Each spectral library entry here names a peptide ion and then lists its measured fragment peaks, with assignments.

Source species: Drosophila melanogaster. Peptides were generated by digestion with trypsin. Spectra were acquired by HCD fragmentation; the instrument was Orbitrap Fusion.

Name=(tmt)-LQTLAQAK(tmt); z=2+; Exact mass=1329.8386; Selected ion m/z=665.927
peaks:
110.071 : 4.7
156.123 : 2.3
159.133 : 2.1
167.092 : 4.6
173.149 : 6.4
176.160 : 6.9
186.153 : 4.4
188.159 : 6.1
212.102 : 2.7 "int QT-H2O"
227.964 : 3.5
229.166 : 2.7
230.113 : 2.5 "int QT"
230.169 : 100.0 "cleaved tag"
301.243 : 3.1
315.258 : 20.9 "a(1)"
329.237 : 3.1
343.254 : 28.8 "b(1)"
354.175 : 2.7
360.281 : 2.0
376.275 : 24.0 "y(1)"
397.208 : 1.9
434.259 : 2.8
443.317 : 4.7 "a(2)"
447.312 : 21.7 "y(2)"
471.312 : 30.2 "b(2)"
488.281 : 2.4
528.333 : 2.1
542.350 : 3.6
544.364 : 9.3 "a(3)"
547.344 : 2.5
554.348 : 1.9 "b(3)-H2O"
557.359 : 2.0 "y(3)-H2O"
558.344 : 5.2 "y(3)-NH3"
572.359 : 26.2 "b(3)"
575.371 : 16.8 "y(3)"
612.317 : 2.2
613.422 : 2.3
633.895 : 3.6
643.913 : 2.5
646.408 : 29.6 "y(4)"
656.920 : 3.6 "prec-H2O 2+"
657.411 : 4.2 "prec-NH3 2+"
657.451 : 7.3 "a(4)"
685.444 : 23.8 "b(4)"
728.487 : 2.1 "a(5)"
756.480 : 26.9 "b(5)"
759.491 : 13.9 "y(5)"
773.506 : 3.9
856.542 : 4.7 "a(6)"
860.538 : 19.4 "y(6)"
884.539 : 21.7 "b(6)"
955.576 : 8.6 "b(7)"
970.586 : 2.1 "y(7)-H2O"
971.570 : 4.7 "y(7)-NH3"
973.585 : 3.4
988.597 : 15.4 "y(7)"
1101.682 : 7.2
1154.705 : 2.8
1155.696 : 3.5
1158.712 : 2.8
1159.699 : 2.7
1172.721 : 30.3
1173.626 : 2.7
1175.728 : 19.4
END
Conf.: 99%

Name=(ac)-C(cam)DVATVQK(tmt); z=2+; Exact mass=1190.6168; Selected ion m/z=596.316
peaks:
116.016 : 16.7
120.081 : 50.7
148.002 : 13.1
164.533 : 13.1
175.053 : 18.7 "a(1)"
187.108 : 24.1 "int DV-CO"
187.491 : 14.5
203.048 : 98.3 "b(1)"
215.102 : 21.2 "int DV"
227.066 : 79.9
227.957 : 58.4
227.967 : 25.4
230.170 : 59.4 "cleaved tag"
286.905 : 12.5
307.942 : 14.7
318.075 : 100.0 "b(2)"
324.493 : 14.0
350.174 : 12.5
376.275 : 75.3 "y(1)"
389.148 : 20.5 "a(3)"
397.371 : 13.7
417.143 : 29.2 "b(3)"
487.306 : 13.8 "y(2)-NH3"
504.334 : 96.8 "y(2)"
560.397 : 15.5
585.362 : 16.2
603.404 : 34.1 "y(3)"
667.902 : 13.3
704.450 : 35.9 "y(4)"
775.488 : 32.4 "y(5)"
866.947 : 16.7
END
Conf.: 99%